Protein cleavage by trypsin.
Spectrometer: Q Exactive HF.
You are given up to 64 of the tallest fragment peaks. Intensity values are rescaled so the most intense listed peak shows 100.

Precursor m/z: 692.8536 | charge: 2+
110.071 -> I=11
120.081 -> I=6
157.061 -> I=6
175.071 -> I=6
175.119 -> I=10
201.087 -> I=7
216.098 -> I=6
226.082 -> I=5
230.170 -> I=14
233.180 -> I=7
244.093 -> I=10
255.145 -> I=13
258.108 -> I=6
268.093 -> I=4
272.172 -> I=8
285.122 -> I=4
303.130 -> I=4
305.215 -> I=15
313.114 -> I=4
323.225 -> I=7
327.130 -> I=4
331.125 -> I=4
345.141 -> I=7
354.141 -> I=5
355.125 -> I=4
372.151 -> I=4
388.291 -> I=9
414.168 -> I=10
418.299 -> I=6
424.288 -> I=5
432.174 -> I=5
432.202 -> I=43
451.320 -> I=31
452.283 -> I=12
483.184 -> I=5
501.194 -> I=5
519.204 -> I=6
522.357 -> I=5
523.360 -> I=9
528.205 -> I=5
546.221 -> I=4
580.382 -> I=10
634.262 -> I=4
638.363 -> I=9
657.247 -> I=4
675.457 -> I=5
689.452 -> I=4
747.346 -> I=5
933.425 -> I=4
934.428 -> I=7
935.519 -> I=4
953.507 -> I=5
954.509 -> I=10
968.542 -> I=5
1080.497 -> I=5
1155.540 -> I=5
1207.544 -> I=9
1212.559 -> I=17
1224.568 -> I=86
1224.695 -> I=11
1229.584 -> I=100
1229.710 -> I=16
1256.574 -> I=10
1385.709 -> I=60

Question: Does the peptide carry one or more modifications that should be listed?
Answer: Yes, the peptide carries a TMTpro tag on the N-terminus and carbamidomethylation on C6.

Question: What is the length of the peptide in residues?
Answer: Its length is 8 residues.

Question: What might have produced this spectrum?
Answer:
1. [TMTpro]-FWLSDC[Carbamidomethyl]PR 99%

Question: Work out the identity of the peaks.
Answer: y1 (175.119); y2 (272.172); y3 (432.202); y5 (634.262); y6 (747.346); y7 (933.425); b1 (452.283); b2 (638.363); b5 (953.507); y2-NH3 (255.145); a1 (424.288); immonium F (120.081); tag ion (305.215)

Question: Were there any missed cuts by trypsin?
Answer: None were missed.

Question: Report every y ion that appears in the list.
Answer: y1, y2, y3, y5, y6 and y7.

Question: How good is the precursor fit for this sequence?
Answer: The deviation from the calculated m/z of 692.8538 is -0.3 ppm.

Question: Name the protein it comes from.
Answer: Ankyrin 1 (Ank1, A0A8I5ZJ94), residues 1252 to 1259.